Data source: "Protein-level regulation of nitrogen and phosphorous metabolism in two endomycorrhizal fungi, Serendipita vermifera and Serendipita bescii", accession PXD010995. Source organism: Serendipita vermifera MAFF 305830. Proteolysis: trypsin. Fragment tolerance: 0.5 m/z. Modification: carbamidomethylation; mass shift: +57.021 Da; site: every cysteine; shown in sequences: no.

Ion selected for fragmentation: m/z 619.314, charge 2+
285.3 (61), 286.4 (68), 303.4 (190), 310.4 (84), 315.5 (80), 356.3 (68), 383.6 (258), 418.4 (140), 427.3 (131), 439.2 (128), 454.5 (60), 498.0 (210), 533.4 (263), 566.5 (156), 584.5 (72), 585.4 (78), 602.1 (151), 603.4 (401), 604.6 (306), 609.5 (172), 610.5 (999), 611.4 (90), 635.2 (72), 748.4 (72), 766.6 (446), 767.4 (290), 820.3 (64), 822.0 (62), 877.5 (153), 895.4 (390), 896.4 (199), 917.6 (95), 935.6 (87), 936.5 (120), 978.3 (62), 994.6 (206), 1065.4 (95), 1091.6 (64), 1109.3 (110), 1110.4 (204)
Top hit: ATAVEYGQDRK, confident, 99%
Mods: none
Elemental formula: C52H84N16O19
Monoisotopic mass: 1236.6099 Da
Source protein: GMC oxidoreductase (M408DRAFT_23834, A0A0C3B8J7)
Protein's organism: Serendipita vermifera
Neutral mass: 1236.613 Da
Order not shown by the fragments: A1-T2, G7-Q8
Fragment assignments: 285.3 = y2-H2O, 286.4 = y2-NH3, 303.4 = y2, 418.4 = y3, 454.5 = b5-H2O, 498.0 = y8++, 533.4 = y9++, 585.4 = y5-H2O, 603.4 = y5, 610.5 = precursor-H2O++, 635.2 = b6, 748.4 = y6-H2O, 766.6 = y6, 820.3 = b8, 877.5 = y7-H2O, 895.4 = y7, 896.4 = y7 iso1, 917.6 = b9-H2O, 935.6 = b9, 994.6 = y8, 1065.4 = y9, 1091.6 = b10